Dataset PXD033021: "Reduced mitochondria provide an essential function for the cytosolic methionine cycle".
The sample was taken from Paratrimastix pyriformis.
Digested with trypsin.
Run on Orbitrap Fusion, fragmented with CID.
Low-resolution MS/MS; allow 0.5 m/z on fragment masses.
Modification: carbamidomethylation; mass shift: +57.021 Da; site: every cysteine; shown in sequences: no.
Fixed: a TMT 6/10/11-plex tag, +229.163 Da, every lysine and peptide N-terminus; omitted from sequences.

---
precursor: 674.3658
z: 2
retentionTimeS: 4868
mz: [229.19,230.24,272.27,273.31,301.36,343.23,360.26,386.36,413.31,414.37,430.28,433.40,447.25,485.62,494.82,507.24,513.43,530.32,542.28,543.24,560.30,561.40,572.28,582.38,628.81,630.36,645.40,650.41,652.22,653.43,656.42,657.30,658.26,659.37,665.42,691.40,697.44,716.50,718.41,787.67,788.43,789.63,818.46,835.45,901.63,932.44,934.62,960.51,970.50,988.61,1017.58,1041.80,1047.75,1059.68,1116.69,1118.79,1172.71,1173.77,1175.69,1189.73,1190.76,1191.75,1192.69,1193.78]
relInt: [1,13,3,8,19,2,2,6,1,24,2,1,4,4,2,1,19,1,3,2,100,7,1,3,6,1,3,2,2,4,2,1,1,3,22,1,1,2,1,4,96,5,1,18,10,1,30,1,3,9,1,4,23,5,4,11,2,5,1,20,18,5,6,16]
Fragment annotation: y3-17 (272.27) | a1 (273.31) | b1 (301.36) | y4-17 (343.23) | y4 (360.26) | a2 (386.36) | b2 (414.37) | y5 (447.25) | a3 (485.62) | b3 (513.43) | y6-18 (542.28) | y6 (560.30) | y6+i (561.40) | a4 (645.40) | precursor-18^2 (665.42) | b5 (788.43) | b5+i (789.63) | y8 (835.45) | b6 (901.63) | y9 (934.62) | b7-18 (970.50) | b7 (988.61) | b8-18 (1041.80) | y10 (1047.75) | b8 (1059.68) | b9 (1116.69) | b10 (1173.77)
Hits: {"AIVCDLSAGGR": "high, 99%"}
Theoretical neutral mass: 1346.7179 Da; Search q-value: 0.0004; Protein: Glycoside-Pentoside-Hexuronide:Cation Symporter (MFS) (PAPYR_945, A0ABQ8UY63); Protein's organism: Paratrimastix pyriformis; Measured neutral mass: 1346.717 Da; Residues the ladder does not order: C4-D5